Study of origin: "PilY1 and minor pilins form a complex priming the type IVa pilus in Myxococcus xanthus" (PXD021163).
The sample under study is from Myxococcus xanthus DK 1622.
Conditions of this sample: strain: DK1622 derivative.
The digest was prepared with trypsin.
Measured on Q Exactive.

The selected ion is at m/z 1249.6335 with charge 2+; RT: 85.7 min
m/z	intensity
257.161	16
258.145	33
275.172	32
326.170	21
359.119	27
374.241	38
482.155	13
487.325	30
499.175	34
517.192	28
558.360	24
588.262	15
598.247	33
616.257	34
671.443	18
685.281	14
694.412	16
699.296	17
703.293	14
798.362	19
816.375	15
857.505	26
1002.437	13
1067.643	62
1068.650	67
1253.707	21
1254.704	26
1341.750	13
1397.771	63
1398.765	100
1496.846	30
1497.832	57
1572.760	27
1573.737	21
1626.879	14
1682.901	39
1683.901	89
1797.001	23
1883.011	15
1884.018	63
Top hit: SAGGEDVSLGEVGSGEPLGELALVQK (prob. 99%)
Mods: none
Molecular formula: C106H176N28O41
Theoretical neutral mass: 2497.2548 Da
Precursor mass error: -0.9 ppm
Intensity explained: 70%
Backbone bonds with an ion: 14 of 25
Protein's organism: Myxococcus xanthus
Neutral mass: 2497.252 Da
Marked peaks: y2-H2O 257.16, y2-NH3 258.15, y2 275.17, int(GGED) 359.12, y3 374.24, y4 487.33, b6-H2O 499.18, b6 517.19, y5 558.36, a7 588.26, b7-H2O 598.25, b7 616.26, y6 671.44, b8-H2O 685.28, b8 703.29, b9-H2O 798.36, b9 816.38, y8 857.51, b11 1002.44, y10 1067.64, y10 13C 1068.65, y12 1253.71, y12 13C 1254.70, y14 1397.77, y14 13C 1398.77, y15 1496.85, y17 1682.90, y19 1883.01